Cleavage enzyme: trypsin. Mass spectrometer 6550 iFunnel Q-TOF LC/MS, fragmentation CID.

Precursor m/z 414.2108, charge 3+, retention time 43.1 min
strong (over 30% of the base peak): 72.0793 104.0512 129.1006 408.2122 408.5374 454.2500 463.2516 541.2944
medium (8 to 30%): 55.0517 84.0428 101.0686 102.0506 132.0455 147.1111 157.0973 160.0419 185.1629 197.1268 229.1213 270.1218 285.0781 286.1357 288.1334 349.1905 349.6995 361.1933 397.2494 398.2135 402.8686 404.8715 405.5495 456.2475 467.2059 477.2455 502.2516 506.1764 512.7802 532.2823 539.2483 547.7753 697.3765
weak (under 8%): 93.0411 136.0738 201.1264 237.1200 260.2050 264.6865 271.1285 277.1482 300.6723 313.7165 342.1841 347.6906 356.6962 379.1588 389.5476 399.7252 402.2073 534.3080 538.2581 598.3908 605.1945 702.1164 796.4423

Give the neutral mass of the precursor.
The value is 1239.611 Da, the product of (m/z − 1.00728) and 3.

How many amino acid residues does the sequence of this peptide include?
Residue count: 10.

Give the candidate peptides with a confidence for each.
(fo)-MGVEVYHHLK (90%)

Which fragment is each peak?
mz,ion
72.0793,Imm-V
84.0428,Imm-E-H2O
104.0512,Imm-M
129.1006,y(1)-H2O+
132.0455,a(1)+
136.0738,Imm-Y
147.1111,y(1)+
157.0973,int. GV
160.0419,b(1)+
286.1357,int. GVE
288.1334,a(3)+
349.1905,y(5)++
361.1933,y(9)+++
397.2494,y(3)+
408.2122,parent-H2O+++
408.5374,parent-NH3+++
454.2500,y(7)-H2O++
463.2516,y(7)++
512.7802,y(8)++
532.2823,y(9)-H2O++
534.3080,y(4)+
541.2944,y(9)++
697.3765,y(5)+
796.4423,y(6)+